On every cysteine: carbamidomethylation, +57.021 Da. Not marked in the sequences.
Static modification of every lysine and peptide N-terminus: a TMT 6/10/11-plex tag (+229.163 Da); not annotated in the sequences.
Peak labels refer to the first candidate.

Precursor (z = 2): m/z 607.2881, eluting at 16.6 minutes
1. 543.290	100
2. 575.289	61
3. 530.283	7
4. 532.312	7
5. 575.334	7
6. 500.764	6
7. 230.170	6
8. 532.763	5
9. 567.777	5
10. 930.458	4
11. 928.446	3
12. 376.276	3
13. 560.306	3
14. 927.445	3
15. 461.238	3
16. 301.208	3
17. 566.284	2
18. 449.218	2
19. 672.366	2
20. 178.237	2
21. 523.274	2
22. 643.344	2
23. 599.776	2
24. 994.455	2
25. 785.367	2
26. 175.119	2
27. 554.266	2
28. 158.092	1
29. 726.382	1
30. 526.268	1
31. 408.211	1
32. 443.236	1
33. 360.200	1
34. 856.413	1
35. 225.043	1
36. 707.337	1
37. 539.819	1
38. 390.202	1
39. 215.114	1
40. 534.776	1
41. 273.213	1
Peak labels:
175.119 y1 +R
360.200 y3 +QG
301.208 b1 +A
461.238 b2 +C
560.306 b3 +V
707.337 b4 +M[Oxidation]
158.092 y1-NH3
215.114 y2-NH3
443.236 y4-CH4SO
643.344 b4-CH4SO
273.213 a1
532.312 a3
575.289 precursor-CH4SO²⁺
230.170 whole tag
Candidate peptides: {"ACVM[Oxidation]M[Oxidation]QGR": 0.90}
Molecular formula: C44[13C]4H85N14[15N]O15S3
Calculated monoisotopic mass: 1212.5616 Da
Matched intensity: 35%
Bond coverage: 6 of 7
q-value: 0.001
Protein match: Purine nucleoside phosphorylase (PNP, A0ABI7XWD4)
Neutral mass: 1212.562 Da
Order taken from the database: Q6-G7

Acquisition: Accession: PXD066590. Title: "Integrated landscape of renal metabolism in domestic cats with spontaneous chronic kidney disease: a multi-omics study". Sampled organism(s): Felis catus. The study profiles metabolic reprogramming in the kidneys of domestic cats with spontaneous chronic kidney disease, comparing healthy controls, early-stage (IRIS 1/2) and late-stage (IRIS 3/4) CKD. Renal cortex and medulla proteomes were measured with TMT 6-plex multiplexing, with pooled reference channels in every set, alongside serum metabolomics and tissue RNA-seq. Experimental condition: material: kidney medulla. Proteins were subjected to digestion with trypsin. The instrument used was Orbitrap Fusion Lumos.